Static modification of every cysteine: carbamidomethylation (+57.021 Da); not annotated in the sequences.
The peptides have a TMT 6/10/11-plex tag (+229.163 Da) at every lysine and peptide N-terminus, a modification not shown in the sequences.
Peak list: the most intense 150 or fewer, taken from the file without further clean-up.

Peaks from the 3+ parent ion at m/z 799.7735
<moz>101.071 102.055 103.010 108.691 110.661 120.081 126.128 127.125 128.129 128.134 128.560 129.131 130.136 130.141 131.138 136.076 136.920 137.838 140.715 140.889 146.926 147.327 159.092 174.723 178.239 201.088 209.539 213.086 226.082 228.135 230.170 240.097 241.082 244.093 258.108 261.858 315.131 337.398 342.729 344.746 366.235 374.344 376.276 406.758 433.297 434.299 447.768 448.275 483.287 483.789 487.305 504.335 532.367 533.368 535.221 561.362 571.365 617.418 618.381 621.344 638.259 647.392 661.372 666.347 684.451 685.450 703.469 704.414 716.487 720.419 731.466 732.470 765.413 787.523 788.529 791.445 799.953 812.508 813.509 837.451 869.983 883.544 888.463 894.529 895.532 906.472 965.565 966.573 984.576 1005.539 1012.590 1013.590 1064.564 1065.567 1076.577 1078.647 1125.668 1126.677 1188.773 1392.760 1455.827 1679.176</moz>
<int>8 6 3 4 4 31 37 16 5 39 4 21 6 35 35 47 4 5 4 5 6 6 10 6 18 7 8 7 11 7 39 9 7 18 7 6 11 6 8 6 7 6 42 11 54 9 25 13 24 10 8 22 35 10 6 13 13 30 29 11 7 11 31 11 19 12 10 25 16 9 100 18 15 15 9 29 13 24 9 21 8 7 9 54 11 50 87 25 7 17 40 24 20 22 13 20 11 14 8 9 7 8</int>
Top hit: FALGIYAINEAVDSGDVGK
How sure: near certain
Modified residues: only the fixed ones; Formula: C103[13C]8H175N23[15N]2O33; Calculated monoisotopic mass: 2396.2993 Da; Matched intensity: 59%; Protein's organism: Felis catus
Peak labels: 731.47 = b5, 965.57 = b7, 433.30 = y2, 894.53 = b6, 906.47 = y7, 136.08 = imm. Y, 376.28 = y1, 230.17 = tag ion, 128.13 = reporter, 126.13 = reporter, 130.14 = reporter, 131.14 = reporter, 532.37 = y3, 120.08 = imm. F, 791.45 = y6, 618.38 = b4, 966.57 = b7 M+1, 704.41 = y5, 129.13 = reporter, 1078.65 = b8, 732.47 = b5 M+1, 244.09 = NE internal, 1005.54 = y8, 127.13 = reporter, 1076.58 = y9, 561.36 = b3, 226.08 = NE-H2O internal, 315.13 = NEA internal, 895.53 = b6 M+1, 647.39 = y4, 533.37 = y3 M+1, 703.47 = a5, 1392.76 = b11, 434.30 = y2 M+1, 888.46 = y7-H2O, 228.14 = IN internal, 201.09 = EA internal, 102.06 = imm. E, 130.14 = reporter, 128.13 = reporter

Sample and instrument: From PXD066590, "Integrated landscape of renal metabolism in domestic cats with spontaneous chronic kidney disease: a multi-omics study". The sample analysed here came from Felis catus. The sample: material: kidney medulla. Protease: trypsin. Source instrument: Orbitrap Fusion Lumos.